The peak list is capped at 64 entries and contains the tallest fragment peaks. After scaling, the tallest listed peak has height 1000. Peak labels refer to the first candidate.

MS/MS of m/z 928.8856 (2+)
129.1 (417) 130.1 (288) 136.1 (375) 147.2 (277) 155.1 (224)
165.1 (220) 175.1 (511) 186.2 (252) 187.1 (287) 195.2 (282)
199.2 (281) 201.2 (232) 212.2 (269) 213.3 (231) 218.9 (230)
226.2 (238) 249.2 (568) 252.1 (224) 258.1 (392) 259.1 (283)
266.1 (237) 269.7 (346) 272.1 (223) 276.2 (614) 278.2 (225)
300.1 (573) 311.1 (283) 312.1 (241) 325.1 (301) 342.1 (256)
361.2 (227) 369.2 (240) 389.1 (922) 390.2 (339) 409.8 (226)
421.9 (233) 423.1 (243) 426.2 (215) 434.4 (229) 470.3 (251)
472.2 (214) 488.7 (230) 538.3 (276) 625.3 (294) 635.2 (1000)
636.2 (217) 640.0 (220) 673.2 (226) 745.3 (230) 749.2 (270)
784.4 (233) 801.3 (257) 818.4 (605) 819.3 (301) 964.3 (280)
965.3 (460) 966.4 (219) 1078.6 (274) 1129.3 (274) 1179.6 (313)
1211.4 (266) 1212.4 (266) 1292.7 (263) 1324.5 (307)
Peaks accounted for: 129.1 is y1-18, 147.2 is y1, 258.1 is b2-18 or y2-18, 276.2 is y2 or b2, 361.2 is a3, 389.1 is b3, 390.2 is b3 13C, 423.1 is y3, 538.3 is y4, 635.2 is y5, 636.2 is y5 13C, 745.3 is b6-17, 749.2 is y6
Rank 1: M(+15.99)QLIM(+15.99)LCY(+79.97)NPDFEK (99%)
Calculated monoisotopic mass: 1855.7596 Da | Bond coverage: 6 of 13 | Species: Mus musculus | Precursor neutral mass: 1855.757 Da | Order taken from the database: M1-L3, I4-Y8, F12-E13

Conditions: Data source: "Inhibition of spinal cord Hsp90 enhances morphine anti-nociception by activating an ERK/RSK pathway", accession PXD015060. Species sampled: Mus musculus. The sample: material: spinal cord lysate; extract: SDS-PAGE gel slice, in-gel trypsin digest. Acquired on Orbitrap Fusion Lumos. The fragment scans are low resolution (about ±0.5 m/z).